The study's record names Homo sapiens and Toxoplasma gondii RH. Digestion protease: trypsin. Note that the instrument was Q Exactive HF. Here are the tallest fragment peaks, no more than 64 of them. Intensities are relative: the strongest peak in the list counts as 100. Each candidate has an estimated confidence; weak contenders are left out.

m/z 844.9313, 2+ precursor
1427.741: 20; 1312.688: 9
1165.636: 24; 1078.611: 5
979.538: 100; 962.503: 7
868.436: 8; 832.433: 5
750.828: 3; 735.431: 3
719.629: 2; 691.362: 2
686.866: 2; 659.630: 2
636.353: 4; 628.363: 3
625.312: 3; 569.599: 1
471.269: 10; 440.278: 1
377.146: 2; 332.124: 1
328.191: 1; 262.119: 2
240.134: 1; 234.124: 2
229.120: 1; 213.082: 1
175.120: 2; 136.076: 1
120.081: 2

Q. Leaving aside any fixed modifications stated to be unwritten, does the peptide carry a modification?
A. No modification to report.

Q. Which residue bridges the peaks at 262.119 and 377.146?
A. With a residue mass of 115.027, aspartate (D) matches the gap of 115.027.

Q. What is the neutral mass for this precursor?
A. Mass (neutral) 1687.848 Da, computed as (m/z − 1.00728) × 2.

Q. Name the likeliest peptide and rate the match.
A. NFDFSVPFVFSLNR (prob. 0.99)

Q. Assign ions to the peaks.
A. 120.081 -> immonium F; 175.120 -> y1; 234.124 -> a2; 262.119 -> b2; 377.146 -> b3; 471.269 -> y4-H2O; 636.353 -> y5; 962.503 -> y8-NH3; 979.538 -> y8; 1078.611 -> y9; 1165.636 -> y10; 1312.688 -> y11; 1427.741 -> y12

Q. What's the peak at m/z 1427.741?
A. The annotation at m/z 1427.741 is y12, which stands for the last 12 residues (DFSVPFVFSLNR), charge 1+.

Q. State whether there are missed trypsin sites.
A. Count: 0.

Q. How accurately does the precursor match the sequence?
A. Error +7.2 ppm vs. calculated m/z 844.9252.